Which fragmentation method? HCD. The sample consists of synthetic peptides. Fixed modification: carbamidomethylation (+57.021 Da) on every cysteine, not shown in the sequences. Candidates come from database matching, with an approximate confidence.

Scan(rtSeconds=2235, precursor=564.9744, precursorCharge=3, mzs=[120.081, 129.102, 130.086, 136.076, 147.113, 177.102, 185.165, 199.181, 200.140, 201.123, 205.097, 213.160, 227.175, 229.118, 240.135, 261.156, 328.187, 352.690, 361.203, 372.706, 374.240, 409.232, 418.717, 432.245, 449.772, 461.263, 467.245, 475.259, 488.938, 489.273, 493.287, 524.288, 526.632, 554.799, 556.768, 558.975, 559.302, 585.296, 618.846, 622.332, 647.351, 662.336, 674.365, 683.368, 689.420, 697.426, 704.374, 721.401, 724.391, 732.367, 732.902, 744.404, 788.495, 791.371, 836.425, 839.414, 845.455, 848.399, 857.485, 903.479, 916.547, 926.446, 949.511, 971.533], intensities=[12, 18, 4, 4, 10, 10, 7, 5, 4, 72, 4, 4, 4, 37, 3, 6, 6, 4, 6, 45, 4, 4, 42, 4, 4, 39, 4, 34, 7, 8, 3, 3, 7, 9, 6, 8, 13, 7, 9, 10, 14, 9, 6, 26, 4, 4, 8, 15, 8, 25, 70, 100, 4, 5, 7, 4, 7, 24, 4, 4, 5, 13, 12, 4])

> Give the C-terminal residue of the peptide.
Lysine, symbol K.

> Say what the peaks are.
147.113 = y1; 261.156 = y3; 374.240 = y4; 647.351 = y6; 744.404 = y7; 372.706 = y7++; 857.485 = y8; 971.533 = y9; 554.799 = y10++; 618.846 = y11++; 683.368 = y12++; 732.902 = y13++; 488.938 = y13+++; 526.632 = y14+++; 229.118 = b2; 328.187 = b3; 836.425 = b7; 418.717 = b7++; 949.511 = b8; 475.259 = b8++; 129.102 = y1-H2O; 130.086 = y1-NH3; 674.365 = y12-H2O++; 724.391 = y13-NH3++; 704.374 = b6-H2O; 352.690 = b6-H2O++; 201.123 = a2; 558.975 = p-H2O+++; 559.302 = p-NH3+++; 185.165 = LV-CO internal; 213.160 = LV internal; 493.287 = KHNL internal; 489.273 = y13+++ isotope

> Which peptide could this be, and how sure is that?
DLVEKHNLPWSLGGK
Chance of being right: 99%